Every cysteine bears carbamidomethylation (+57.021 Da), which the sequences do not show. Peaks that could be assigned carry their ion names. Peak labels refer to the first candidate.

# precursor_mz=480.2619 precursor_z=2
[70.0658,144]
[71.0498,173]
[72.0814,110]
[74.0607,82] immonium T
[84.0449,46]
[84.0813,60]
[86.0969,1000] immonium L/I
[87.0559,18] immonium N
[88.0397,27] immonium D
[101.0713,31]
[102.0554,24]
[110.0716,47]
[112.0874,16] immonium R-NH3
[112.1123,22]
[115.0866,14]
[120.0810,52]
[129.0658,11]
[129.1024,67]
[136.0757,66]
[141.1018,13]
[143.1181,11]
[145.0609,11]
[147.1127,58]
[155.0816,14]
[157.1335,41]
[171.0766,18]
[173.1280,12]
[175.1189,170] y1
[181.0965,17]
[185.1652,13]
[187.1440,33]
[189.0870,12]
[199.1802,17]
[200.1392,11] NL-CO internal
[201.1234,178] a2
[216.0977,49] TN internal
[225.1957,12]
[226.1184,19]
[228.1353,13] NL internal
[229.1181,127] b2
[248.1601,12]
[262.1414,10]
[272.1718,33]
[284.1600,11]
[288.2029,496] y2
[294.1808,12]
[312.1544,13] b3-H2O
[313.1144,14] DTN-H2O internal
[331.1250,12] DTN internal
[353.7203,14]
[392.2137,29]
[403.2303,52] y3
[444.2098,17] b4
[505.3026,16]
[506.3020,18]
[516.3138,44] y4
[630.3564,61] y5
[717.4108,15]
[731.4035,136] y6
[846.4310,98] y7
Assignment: LDTNLDIR
Chance of being right: 99%
PTMs: none; Chemical formula: C40H70N12O15; Calculated mass: 958.5084 Da; Precursor error: +0.9 ppm; Cleavages seen: 7 of 7

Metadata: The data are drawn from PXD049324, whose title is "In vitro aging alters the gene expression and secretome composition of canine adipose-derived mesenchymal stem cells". organism=Canis lupus familiaris. Sample conditions: strain: adipose-derived mesenchymal stem cells; material: secretome (conditioned culture medium); health: healthy donor; medium: serum-free DMEM low glucose, 48 h; extract: TCA/deoxycholate protein precipitation, trypsin digest. Protease for the digest: trypsin. Instrument: Q Exactive Plus.